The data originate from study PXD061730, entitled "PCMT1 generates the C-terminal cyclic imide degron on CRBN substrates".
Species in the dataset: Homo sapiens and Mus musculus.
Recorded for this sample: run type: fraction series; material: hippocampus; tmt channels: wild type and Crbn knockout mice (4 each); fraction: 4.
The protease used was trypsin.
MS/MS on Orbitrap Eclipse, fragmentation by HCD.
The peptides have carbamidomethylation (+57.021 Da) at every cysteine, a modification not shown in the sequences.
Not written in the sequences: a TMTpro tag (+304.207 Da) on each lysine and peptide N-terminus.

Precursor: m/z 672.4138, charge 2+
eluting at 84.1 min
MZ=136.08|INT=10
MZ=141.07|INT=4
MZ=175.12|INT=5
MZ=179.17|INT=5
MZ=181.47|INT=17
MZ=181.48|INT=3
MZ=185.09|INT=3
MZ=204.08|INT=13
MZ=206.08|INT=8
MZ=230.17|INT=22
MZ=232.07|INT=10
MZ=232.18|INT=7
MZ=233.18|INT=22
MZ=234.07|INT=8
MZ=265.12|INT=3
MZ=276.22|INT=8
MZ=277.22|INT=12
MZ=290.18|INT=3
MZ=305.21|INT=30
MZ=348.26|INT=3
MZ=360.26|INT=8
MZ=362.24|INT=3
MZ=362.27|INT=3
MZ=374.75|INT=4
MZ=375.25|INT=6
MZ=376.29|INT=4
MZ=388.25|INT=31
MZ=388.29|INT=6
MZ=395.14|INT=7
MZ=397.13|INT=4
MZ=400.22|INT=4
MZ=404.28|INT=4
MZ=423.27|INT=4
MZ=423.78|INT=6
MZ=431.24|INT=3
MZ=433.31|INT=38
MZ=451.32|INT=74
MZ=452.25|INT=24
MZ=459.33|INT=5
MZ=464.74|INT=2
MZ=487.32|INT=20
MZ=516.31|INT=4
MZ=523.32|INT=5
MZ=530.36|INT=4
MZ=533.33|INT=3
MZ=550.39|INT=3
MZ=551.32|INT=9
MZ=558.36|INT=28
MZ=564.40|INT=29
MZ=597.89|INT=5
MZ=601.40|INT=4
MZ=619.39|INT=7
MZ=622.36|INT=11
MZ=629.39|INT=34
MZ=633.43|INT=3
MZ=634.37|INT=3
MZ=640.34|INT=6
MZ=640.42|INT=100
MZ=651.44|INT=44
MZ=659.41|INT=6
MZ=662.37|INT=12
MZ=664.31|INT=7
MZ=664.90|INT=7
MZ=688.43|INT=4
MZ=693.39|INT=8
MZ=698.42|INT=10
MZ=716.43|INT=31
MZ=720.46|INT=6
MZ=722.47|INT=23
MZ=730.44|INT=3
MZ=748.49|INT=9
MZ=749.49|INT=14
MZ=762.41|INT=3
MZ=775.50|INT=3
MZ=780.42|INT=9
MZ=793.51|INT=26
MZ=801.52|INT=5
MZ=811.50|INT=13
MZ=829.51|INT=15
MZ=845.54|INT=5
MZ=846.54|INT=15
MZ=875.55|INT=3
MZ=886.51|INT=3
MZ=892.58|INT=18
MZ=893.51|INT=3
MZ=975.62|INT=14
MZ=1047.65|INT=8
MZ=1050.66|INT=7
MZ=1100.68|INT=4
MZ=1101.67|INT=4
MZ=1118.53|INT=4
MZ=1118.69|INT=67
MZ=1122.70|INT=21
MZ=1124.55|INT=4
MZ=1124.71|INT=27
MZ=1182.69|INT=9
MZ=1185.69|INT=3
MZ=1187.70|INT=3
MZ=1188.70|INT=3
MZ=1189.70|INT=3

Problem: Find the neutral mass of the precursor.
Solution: Multiplying (m/z − 1.00728) by 2 gives a neutral mass of 1342.813 Da.

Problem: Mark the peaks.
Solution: 451.32 y1, 564.40 y2, 651.44 y3, 722.47 y4, 793.51 y5, 892.58 y6, 452.25 b1, 551.32 b2, 622.36 b3, 693.39 b4, 780.42 b5, 893.51 b6, 433.31 y1-H2O, 633.43 y3-H2O, 775.50 y5-H2O, 388.25 y5-H2O²⁺, 875.55 y6-NH3, 487.32 b2-CH4SO, 558.36 b3-CH4SO, 629.39 b4-CH4SO, 716.43 b5-CH4SO, 762.41 b5-H2O, 829.51 b6-CH4SO, 523.32 a2, 640.42 prec-CH4SO²⁺, 305.21 cleaved tag

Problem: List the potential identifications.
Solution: M(ox)VAASIK 0.99

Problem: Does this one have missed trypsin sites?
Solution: No, none.

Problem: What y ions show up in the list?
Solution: y1, y2, y3, y4, y5 and y6.

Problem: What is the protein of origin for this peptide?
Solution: Bleomycin hydrolase (BLMH, Q13867, Homo sapiens), residues 311 to 317 (other genes whose proteins hold it: 1).